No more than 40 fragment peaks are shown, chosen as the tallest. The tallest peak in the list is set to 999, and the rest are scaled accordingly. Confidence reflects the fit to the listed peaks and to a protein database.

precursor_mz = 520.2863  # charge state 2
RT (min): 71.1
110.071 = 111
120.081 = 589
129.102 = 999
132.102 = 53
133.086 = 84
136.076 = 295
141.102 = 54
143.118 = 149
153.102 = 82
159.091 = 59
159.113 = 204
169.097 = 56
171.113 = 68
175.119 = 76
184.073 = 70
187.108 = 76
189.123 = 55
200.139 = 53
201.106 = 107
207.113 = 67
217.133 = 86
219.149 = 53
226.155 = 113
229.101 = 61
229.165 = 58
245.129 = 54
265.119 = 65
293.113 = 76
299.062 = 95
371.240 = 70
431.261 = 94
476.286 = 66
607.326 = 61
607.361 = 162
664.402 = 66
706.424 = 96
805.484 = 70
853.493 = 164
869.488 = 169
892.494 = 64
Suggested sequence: FPMFSKIAV [98%]
PTMs: none | Chemical formula: C51H78N10O11S | Monoisotopic mass: 1038.5572 Da | Error: +0.8 ppm | Matched intensity: 19% | Bond coverage: 4 of 8 | Precursor neutral mass: 1038.558 Da | Stretches of unproven order: F4-I7, A8-V9
Peak annotations: 120.081 F immonium; 217.133 a2; 171.113 y2-H2O; 664.402 y6; 892.494 y8; 189.123 y2; 245.129 b2

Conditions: Source species: Homo sapiens. No protease digestion was performed before the peptides were measured. The measurements were made on orbitrap.